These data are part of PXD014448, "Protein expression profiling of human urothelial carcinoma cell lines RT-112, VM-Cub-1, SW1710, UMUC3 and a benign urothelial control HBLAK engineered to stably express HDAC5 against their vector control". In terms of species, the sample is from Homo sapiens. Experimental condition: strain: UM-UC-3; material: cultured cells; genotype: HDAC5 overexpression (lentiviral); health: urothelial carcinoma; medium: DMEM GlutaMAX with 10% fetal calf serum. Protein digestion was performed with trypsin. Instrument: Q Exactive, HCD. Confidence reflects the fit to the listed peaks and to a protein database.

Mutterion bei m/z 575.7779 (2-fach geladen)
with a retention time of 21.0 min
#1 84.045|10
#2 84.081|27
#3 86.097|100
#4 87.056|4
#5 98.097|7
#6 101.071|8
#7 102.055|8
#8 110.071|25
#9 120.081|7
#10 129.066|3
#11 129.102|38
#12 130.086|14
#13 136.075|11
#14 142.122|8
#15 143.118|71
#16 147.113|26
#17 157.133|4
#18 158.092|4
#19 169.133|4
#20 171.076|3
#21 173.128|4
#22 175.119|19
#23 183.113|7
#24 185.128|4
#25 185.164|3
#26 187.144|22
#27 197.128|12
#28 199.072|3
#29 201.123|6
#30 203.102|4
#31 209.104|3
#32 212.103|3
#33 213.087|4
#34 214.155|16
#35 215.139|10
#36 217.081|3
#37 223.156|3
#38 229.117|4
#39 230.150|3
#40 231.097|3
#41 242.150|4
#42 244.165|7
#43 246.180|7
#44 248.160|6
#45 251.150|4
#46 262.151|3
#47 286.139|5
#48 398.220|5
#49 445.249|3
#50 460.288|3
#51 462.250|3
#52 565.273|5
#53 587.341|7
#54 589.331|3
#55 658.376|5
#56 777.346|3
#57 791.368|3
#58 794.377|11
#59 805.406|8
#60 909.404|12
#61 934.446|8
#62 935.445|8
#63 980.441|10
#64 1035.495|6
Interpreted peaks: 84.045 = imm. E-H2O, 86.097 = imm. L/I, 101.071 = imm. Q, 102.055 = imm. E, 136.075 = imm. Y, 143.118 = a1, 158.092 = y1-NH3, 175.119 = y1, 214.155 = a2, 242.150 = b2, 445.249 = y4, 777.346 = y7-NH3, 794.377 = y7, 909.404 = y8, 980.441 = y9
Suggested sequence: (cam)-IADGYEQAAR
Match probability: 0.75
Precursor neutral mass: 1149.541 Da